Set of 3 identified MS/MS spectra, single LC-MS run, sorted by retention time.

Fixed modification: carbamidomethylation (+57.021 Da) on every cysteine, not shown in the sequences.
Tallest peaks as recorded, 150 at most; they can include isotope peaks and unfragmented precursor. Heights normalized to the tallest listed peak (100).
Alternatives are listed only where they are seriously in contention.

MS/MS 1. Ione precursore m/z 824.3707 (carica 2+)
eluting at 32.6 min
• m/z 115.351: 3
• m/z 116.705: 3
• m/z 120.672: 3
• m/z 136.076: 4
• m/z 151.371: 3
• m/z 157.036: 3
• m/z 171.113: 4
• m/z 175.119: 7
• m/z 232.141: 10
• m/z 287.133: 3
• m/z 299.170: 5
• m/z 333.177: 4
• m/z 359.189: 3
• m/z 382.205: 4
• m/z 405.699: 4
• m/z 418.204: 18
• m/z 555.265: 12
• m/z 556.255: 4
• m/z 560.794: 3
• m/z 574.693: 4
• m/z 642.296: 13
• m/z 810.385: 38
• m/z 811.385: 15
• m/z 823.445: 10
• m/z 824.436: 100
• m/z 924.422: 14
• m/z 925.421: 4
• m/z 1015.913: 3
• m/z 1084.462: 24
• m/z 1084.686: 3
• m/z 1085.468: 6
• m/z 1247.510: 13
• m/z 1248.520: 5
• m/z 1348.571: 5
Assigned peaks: y(1)+ = 175.119 | y(2)+ = 232.141 | y(4)+ = 418.204 | y(5)+ = 555.265 | y(6)+ = 642.296 | y(8)+ = 810.385 | y(8)++ = 405.699 | y(9)+ = 924.422 | y(10)+ = 1084.462 | y(11)+ = 1247.510 | y(12)+ = 1348.571 | b(2)+ = 171.113 | b(3)+ = 299.170 | b(4)-H2O+ = 382.205 | GQT internal = 287.133 | immonium Y = 136.076 | y(8)+ isotope = 811.385 | y(9)+ isotope = 925.421 | y(10)+ isotope = 1085.468 | y(11)+ isotope = 1248.520
Proposed sequence: LGQTYCNPASHGEGR at M+1
Confidence in the match: 99%
Explained intensity: 59%; Bond coverage: 11 of 14; Order taken from the database: L1-G2, P8-A9, G12-E13

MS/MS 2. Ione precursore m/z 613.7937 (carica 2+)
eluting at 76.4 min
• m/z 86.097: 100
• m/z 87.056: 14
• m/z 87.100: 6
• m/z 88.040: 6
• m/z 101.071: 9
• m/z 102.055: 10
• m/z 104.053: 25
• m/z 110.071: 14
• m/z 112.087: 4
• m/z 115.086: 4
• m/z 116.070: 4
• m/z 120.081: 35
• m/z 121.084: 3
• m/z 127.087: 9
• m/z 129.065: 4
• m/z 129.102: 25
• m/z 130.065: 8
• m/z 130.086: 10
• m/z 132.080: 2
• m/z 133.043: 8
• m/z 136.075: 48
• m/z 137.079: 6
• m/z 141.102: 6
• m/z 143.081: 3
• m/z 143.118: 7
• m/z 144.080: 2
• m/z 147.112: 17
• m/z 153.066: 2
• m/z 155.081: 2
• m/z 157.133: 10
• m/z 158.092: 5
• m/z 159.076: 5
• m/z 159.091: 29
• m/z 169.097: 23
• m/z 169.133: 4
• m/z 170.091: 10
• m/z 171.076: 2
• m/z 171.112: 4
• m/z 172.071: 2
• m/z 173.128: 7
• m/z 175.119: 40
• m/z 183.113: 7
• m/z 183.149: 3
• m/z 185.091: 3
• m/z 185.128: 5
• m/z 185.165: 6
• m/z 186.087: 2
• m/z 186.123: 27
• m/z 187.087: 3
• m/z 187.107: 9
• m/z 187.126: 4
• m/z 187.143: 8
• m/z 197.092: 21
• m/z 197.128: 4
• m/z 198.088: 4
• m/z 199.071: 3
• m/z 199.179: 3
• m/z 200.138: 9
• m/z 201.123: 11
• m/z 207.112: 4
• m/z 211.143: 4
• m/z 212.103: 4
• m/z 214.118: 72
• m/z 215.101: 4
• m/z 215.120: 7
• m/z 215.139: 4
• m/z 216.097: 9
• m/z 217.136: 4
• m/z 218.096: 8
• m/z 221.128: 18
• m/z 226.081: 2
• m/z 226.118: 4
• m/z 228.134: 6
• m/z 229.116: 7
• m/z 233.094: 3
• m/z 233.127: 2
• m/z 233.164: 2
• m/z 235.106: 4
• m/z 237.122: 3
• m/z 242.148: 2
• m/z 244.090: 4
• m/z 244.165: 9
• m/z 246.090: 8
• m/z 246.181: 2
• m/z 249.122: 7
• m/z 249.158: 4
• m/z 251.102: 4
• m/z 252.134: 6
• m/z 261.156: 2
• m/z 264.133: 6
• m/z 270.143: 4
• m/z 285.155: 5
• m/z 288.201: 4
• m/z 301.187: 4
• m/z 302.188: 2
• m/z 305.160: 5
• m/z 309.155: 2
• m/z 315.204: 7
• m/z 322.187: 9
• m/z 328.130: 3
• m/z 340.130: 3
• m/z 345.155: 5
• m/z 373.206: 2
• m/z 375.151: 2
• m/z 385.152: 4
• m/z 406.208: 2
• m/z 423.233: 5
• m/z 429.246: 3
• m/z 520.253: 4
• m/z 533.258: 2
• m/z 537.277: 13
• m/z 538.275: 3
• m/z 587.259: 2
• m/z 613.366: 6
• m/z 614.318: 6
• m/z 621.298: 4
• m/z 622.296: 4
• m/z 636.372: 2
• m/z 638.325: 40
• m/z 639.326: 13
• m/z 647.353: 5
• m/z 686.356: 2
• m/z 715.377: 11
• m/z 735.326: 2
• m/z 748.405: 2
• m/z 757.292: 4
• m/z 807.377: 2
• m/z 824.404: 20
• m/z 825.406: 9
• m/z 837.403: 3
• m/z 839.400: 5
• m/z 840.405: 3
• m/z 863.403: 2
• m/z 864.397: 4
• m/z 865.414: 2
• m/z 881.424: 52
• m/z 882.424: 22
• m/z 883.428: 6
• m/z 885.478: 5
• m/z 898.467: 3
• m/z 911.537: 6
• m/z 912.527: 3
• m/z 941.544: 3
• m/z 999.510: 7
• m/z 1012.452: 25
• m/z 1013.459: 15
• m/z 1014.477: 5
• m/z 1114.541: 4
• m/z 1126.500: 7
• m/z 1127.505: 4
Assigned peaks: y(1)+ = 175.119 | y(2)+ = 322.187 | y(3)+ = 423.233 | y(4)+ = 537.277 | y(5)+ = 638.325 | y(6)+ = 824.404 | y(7)+ = 881.424 | y(9)+ = 1126.500 | b(2)+ = 214.118 | b(3)+ = 345.155 | y(1)-NH3+ = 158.092 | y(2)-NH3+ = 305.160 | y(3)-NH3+ = 406.208 | y(4)-NH3+ = 520.253 | y(5)-NH3+ = 621.298 | y(6)-NH3+ = 807.377 | y(7)-NH3+ = 864.397 | b(2)-NH3+ = 197.092 | b(3)-NH3+ = 328.130 | b(4)-NH3+ = 385.152 | a(2)+ = 186.123 | TN-H2O internal = 198.088 | TN internal = 216.097 | NM-CO internal = 218.096 | TF-CO internal = 221.128 | NM internal = 246.090 | TF internal = 249.122 | immonium N = 87.056 | immonium M = 104.053 | immonium R-NH3 = 112.087 | immonium F = 120.081 | immonium W = 159.091 | immonium F isotope = 121.084 | a(2)+ isotope = 187.126 | b(2)+ isotope = 215.120 | y(4)+ isotope = 538.275 | y(5)-NH3+ isotope = 622.296 | y(5)+ isotope = 639.326 | y(6)+ isotope = 825.406 | y(7)+ isotope = 882.424 | y(7)+ 2nd isotope = 883.428 | y(9)+ isotope = 1127.505
Proposed sequence: VNMGWTNTFR at M+1
Confidence in the match: 99%
Explained intensity: 44%; Bond coverage: 9 of 9; Order taken from the database: none

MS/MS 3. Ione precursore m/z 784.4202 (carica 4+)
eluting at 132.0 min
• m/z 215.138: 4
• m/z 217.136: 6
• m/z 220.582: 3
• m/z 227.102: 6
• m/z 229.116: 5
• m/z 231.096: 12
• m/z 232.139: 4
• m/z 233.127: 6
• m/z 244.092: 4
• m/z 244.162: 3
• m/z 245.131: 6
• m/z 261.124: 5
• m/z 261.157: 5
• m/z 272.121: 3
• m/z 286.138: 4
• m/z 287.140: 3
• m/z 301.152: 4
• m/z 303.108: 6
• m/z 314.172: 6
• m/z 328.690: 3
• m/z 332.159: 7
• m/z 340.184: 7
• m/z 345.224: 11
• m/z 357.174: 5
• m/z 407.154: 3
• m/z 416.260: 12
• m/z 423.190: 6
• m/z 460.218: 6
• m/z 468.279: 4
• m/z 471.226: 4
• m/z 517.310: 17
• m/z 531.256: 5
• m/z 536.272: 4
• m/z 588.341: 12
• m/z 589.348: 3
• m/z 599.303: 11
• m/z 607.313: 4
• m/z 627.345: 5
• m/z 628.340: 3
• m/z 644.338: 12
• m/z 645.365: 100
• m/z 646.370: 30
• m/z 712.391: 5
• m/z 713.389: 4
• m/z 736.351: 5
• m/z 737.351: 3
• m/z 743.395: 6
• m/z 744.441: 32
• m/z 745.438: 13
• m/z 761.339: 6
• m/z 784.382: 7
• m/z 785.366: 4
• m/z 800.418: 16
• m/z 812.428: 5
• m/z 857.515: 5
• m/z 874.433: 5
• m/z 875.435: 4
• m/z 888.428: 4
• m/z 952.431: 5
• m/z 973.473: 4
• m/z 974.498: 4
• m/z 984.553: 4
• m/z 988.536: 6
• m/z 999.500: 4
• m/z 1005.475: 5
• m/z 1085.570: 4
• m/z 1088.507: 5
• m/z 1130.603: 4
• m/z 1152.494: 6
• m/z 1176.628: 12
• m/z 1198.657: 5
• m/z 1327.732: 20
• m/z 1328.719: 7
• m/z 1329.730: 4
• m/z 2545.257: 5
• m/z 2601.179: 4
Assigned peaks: y(2)+ = 232.139 | y(3)+ = 345.224 | y(4)+ = 416.260 | y(5)+ = 517.310 | y(6)+ = 588.341 | y(7)+ = 645.365 | y(8)+ = 744.441 | y(9)+ = 857.515 | y(10)+ = 988.536 | y(13)+ = 1327.732 | y(21)++ = 1130.603 | b(2)+ = 231.096 | b(7)+ = 761.339 | b(8)+ = 874.433 | y(7)-H2O+ = 627.345 | y(7)-NH3+ = 628.340 | IM-CO internal = 217.136 | EP internal = 227.102 | PY-CO internal = 233.127 | NE internal = 244.092 | IM internal = 245.131 | PY internal = 261.124 | PYA internal = 332.159 | PEI internal = 340.184 | INE internal = 357.174 | NEY internal = 407.154 | PYAQ internal = 460.218 | KPEI internal = 468.279 | PEIM internal = 471.226 | PYAQA internal = 531.256 | PYAQAL internal = 644.338 | y(6)+ isotope = 589.348 | y(7)+ isotope = 646.370 | y(8)+ isotope = 745.438 | b(8)+ isotope = 875.435
Proposed sequence: TEPYAQALVSVINEYKPEIMLVGATAIGR at M+1
Confidence in the match: 85%
Explained intensity: 65%; Bond coverage: 13 of 28; Order taken from the database: T1-E2, P3-A7, V9-K16, P17-I19, G28-R29

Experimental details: Fecal proteins reduced (DTT), alkylated (iodoacetamide), SP3 bead clean-up, trypsin digestion, two peptide elution fractions; nanoLC on Acclaim PepMap C18 coupled via TriVersa NanoMate to Q Exactive HF, full MS 350-1550 m/z at 120,000 resolution, label-free. Experimental condition: organism: human gut metagenome; material: feces. The protease here was trypsin. Note that the instrument was Q Exactive HF.